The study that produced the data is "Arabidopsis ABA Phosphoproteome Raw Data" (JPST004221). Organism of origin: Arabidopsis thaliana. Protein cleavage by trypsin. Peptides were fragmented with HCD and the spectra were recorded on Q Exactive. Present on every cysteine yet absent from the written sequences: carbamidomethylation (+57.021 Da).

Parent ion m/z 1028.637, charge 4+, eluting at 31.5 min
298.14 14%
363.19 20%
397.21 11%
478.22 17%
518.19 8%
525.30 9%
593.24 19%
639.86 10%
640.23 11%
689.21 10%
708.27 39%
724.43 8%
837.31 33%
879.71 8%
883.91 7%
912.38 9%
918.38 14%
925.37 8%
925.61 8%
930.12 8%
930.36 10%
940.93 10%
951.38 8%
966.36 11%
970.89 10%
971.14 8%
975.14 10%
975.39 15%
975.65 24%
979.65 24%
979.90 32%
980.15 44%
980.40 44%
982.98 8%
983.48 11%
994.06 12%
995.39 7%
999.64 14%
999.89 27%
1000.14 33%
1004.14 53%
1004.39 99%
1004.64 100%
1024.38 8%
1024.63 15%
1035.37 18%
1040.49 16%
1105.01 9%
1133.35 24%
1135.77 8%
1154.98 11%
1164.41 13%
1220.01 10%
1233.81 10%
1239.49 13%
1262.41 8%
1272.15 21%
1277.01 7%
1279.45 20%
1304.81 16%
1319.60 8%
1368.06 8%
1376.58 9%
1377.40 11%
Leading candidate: AKPAEVKPAEEKPESDEEDES(+79.97)DDEDES(+79.97)EEDDDSEK
How sure: 90%
Molecular formula: C157H241N39O86P2 | Intensity explained: 58% | Neutral mass: 4110.519 Da
Explained peaks:
ion	m/z
y3	363.19
y4	478.22
y5	593.24
y6	708.27
y7	837.31
y8	966.36
y9	1133.35
y10	1262.41
y11++	689.21
y33+++	1304.81
b7	724.43
b12++	639.86
b18++	982.98
b19++	1040.49
b20++	1105.01
b24++	1368.06
b24+++	912.38
b33+++	1279.45
y9-H3PO4	1035.37
y9-H3PO4++	518.19
y10-H3PO4	1164.41
y11-H3PO4++	640.23
b25-H3PO4++	1376.58
precursor-H3PO4++++	1004.14
precursor-NH3++++	1024.38
internal PAE	298.14
internal PAEV	397.21
internal PAEVK	525.30
b18++ M+1	983.48
precursor-H3PO4++++ M+1	1004.39
precursor-H3PO4++++ M+2	1004.64
precursor-NH3++++ M+1	1024.63